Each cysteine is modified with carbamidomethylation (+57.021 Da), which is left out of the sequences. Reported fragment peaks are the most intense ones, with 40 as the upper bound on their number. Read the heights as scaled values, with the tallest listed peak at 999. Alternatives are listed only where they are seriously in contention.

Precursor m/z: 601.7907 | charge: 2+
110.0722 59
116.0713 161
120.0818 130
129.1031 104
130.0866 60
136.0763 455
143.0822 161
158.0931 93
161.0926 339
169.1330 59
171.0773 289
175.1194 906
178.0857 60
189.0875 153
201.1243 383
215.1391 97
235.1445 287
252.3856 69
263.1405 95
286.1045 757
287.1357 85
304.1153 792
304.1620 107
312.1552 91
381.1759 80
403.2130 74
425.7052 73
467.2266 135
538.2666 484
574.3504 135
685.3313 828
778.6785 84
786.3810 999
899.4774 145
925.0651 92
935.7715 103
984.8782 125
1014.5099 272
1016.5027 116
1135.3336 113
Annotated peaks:
  175.1194 y1 +R
  304.1620 y2 +E
  467.2266 y3 +Y
  538.2666 y4 +A
  685.3313 y5 +F
  786.3810 y6 +T
  189.0875 b2 +TS
  304.1153 b3 +D
  158.0931 y1-NH3
  287.1357 y2-NH3
  171.0773 b2-H2O
  286.1045 b3-H2O
  161.0926 a2
  215.1391 int LT
  120.0818 Imm-F
  136.0763 Imm-Y
Matches:
  TSDLTFAYER (prob. 0.99)
Modified residues: none; Elemental formula: C53H79N13O19; Mass error: +4.4 ppm; Cleavages seen: 8 of 9; Protein match: Beta-hexosaminidase subunit alpha (HEXA, P06865); Precursor neutral mass: 1201.567 Da

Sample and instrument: The sample material stems from Homo sapiens. Fragmentation mode: HCD.